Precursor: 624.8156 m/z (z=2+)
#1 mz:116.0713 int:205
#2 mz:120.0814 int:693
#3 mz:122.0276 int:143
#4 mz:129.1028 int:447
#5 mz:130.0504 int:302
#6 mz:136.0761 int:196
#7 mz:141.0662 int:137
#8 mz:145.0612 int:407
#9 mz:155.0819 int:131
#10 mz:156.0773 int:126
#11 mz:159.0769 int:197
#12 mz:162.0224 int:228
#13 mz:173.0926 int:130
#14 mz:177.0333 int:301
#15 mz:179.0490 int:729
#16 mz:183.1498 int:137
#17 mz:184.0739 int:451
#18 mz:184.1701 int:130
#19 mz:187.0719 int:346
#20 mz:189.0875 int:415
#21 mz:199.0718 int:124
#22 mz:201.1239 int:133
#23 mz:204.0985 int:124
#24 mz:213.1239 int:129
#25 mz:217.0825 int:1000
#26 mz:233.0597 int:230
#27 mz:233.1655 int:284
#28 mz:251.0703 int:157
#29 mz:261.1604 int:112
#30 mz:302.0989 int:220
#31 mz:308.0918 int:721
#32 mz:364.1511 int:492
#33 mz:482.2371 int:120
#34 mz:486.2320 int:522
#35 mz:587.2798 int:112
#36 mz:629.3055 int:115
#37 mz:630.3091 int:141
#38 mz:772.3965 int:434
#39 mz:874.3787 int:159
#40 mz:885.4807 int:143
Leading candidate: SEFLGKTPGQNA
Probability: 0.99
Modified residues: none; Calculated monoisotopic mass: 1247.6146 Da; Error: +1.6 ppm; Bonds covered: 6 of 11; Protein match: Eukaryotic translation initiation factor 4 gamma 2 (Eif4g2, Q62448); Measured neutral mass: 1247.617 Da; Order not fixed by the main ion series: S1-E2, G5-K6, P8-Q10, N11-A12
Ion assignments: 120.0814 -> Imm-F, 187.0719 -> y2-NH3, 189.0875 -> a2, 199.0718 -> b2-H2O, 204.0985 -> y2, 217.0825 -> b2, 364.1511 -> b3, 486.2320 -> y5, 587.2798 -> y6, 772.3965 -> y8, 885.4807 -> y9

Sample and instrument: organism=Mus musculus. Experimental condition: material: liver; strain: C57BL/KS; genotype: Lepr db/+; health: lean control; time: age 15 weeks. No protease was added before measurement. Fragmentation was carried out by HCD.